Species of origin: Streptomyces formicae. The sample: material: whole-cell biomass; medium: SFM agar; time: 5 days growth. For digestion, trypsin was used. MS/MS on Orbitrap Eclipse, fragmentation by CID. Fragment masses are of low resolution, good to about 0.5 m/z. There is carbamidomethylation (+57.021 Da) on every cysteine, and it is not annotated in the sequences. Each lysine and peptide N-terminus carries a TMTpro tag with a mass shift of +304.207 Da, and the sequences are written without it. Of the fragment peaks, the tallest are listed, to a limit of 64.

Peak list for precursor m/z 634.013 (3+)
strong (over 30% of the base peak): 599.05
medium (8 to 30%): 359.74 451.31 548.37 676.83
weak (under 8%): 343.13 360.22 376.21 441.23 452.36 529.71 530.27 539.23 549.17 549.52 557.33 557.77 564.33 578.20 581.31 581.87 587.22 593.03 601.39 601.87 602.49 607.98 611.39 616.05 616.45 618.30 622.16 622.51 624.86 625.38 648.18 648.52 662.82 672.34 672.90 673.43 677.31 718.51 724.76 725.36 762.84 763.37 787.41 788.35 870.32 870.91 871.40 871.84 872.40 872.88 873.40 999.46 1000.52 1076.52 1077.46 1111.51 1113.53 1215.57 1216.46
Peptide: APQWPDSEHPK
P(correct): 99%
Modified residues: only the fixed ones
Calculated monoisotopic mass: 1899.0136 Da
Intensity explained: 58%
Bonds covered: 7 of 10
Protein match: Glyoxalase-like domain-containing protein (KY5_7568, A0A291QM45)
Order not fixed by the main ion series: P2-Q3, P5-D6, S7-E8
Peaks accounted for: y1 +K 451.31, y2 +P 548.37, y7 1113.53, y7(2+) 557.33, y10(2+) +PQW 762.84, b1 +A 376.21, b3 +PQ 601.39, b4 +W 787.41, b6 +PD 999.46, b8 +SE 1215.57, b9(2+) +H 676.83, b8-H2O(2+) 599.05, y1 iso1 452.36, y2 iso1 549.17, b4 iso1 788.35, b6 iso1 1000.52, b8 iso1 1216.46